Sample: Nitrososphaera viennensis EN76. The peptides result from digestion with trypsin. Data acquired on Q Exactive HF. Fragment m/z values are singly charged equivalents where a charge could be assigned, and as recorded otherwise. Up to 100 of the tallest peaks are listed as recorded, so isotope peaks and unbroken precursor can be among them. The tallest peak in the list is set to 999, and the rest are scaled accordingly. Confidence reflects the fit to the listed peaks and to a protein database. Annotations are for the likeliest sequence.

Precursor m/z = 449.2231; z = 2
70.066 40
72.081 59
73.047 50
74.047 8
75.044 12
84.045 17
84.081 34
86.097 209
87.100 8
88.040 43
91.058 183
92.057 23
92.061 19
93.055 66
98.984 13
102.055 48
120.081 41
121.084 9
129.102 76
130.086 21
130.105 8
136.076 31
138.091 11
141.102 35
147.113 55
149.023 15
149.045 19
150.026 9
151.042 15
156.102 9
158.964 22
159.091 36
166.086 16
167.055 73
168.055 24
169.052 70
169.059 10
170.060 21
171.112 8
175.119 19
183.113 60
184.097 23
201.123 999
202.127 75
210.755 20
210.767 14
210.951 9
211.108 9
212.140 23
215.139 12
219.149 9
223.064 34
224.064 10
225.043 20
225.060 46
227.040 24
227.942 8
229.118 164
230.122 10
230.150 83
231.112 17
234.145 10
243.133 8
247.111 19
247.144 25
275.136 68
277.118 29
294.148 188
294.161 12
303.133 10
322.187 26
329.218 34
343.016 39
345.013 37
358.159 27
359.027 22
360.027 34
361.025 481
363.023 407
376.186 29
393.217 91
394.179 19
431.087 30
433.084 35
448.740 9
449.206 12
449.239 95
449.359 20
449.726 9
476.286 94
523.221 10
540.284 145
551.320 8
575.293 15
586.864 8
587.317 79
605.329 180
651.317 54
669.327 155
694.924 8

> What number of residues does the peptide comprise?
Number of residues: 7.

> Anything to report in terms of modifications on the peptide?
Yes (oxidation on M6).

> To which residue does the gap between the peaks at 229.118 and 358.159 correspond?
The peaks are 129.041 apart, matching glutamate (E) with residue mass 129.043.

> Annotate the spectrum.
147.113 [y1], 294.148 [y2], 393.217 [y3], 540.284 [y4], 669.327 [y5], 229.118 [b2], 358.159 [b3], 129.102 [y1-H2O], 130.086 [y1-NH3], 230.150 [y2-CH4SO], 277.118 [y2-NH3], 329.218 [y3-CH4SO], 376.186 [y3-NH3], 476.286 [y4-CH4SO], 605.329 [y5-CH4SO], 651.317 [y5-H2O], 211.108 [b2-H2O], 88.040 [a1], 201.123 [a2], 215.139 [int LE-CO], 219.149 [int FV-CO], 243.133 [int LE], 247.111 [int VM[+15.9949]], 247.144 [int FV], 394.179 [int FVM[+15.9949]], 523.221 [int EFVM[+15.9949]], 72.081 [imm V], 84.045 [imm E-H2O], 84.081 [imm K-NH3], 86.097 [imm L/I], 102.055 [imm E], 120.081 [imm F], 87.100 [imm L/I M+1], 121.084 [imm F M+1], 130.105 [y1-H2O M+1], 202.127 [a2 M+1], 230.122 [b2 M+1]

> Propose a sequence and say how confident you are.
DLEFVM[+15.9949]K
ID confidence: 0.99

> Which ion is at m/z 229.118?
m/z 229.118 is labelled b2, which refers to the first 2 residues (DL), charge 1+.